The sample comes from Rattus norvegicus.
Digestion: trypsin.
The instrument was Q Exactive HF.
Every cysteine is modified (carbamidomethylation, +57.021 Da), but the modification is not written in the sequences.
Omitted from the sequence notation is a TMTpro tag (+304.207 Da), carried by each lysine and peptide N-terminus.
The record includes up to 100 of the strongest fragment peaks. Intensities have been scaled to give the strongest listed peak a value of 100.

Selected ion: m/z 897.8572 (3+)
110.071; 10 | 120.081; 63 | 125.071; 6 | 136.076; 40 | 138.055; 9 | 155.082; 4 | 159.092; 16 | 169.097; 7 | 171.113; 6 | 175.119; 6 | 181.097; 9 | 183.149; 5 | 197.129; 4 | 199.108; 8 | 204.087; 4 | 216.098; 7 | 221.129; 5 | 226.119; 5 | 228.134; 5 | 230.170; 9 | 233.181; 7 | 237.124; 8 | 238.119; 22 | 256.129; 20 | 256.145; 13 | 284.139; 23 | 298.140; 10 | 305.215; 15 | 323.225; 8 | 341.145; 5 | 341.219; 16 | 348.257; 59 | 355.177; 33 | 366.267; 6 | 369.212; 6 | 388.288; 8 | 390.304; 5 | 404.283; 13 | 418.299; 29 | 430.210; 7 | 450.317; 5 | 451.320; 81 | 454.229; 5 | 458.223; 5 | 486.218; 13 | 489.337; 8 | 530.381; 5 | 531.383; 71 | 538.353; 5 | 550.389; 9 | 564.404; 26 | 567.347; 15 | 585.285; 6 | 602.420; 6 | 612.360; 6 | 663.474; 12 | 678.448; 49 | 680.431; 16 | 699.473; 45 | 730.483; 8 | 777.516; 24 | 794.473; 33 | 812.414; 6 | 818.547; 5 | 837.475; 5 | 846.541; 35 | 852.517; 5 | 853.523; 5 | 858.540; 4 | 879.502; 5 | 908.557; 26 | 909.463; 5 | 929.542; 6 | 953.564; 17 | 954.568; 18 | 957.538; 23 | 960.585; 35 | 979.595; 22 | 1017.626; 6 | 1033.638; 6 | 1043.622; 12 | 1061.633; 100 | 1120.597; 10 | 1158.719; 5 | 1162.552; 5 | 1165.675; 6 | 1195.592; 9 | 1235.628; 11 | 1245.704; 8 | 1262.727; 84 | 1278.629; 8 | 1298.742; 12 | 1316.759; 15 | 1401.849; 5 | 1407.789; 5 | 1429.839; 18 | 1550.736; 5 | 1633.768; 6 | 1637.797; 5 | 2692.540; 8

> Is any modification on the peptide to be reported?
No modifications to list.

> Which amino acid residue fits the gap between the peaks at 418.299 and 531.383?
A gap of 113.084 fits leucine or isoleucine (L/I), residue mass 113.084.

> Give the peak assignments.
451.320 (y1); 564.404 (y2); 678.448 (y3); 777.516 (y4); 908.557 (y5); 979.595 (y6); 1165.675 (y7); 1262.727 (y8); 418.299 (b1); 531.383 (b2); 699.473 (b4); 846.541 (b5); 960.585 (b6); 1061.633 (b7); 1316.759 (b10); 1429.839 (b11); 1245.704 (y8-NH3); 1043.622 (b7-H2O); 1298.742 (b10-H2O); 390.304 (a1); 818.547 (a5); 1033.638 (a7); 1401.849 (a11); 169.097 (internal-PA); 171.113 (internal-GI); 181.097 (internal-TP-H2O); 199.108 (internal-TP); 216.098 (internal-NT); 228.134 (internal-NL); 238.119 (internal-PTG-H2O); 256.129 (internal-PTG); 256.145 (internal-PW-CO); 284.139 (internal-PW); 355.177 (internal-PWA); 369.212 (internal-PTGI); 430.210 (internal-PAFN); 486.218 (internal-PWAM); 585.285 (internal-PWAMV); 120.081 (F immonium); 159.092 (W immonium); 305.215 (cleaved tag)

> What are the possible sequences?
LLPAFNTPTGIPWAMVNLK
Confidence in the match: very high, 99%

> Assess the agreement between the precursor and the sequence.
That is an error of +0.7 ppm, since the calculated m/z is 897.8566.

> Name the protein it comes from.
alpha-1,2-Mannosidase (Man1a2, D3ZR49), residues 298 to 316.

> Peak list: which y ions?
y1, y2, y3, y4, y5, y6, y7 and y8.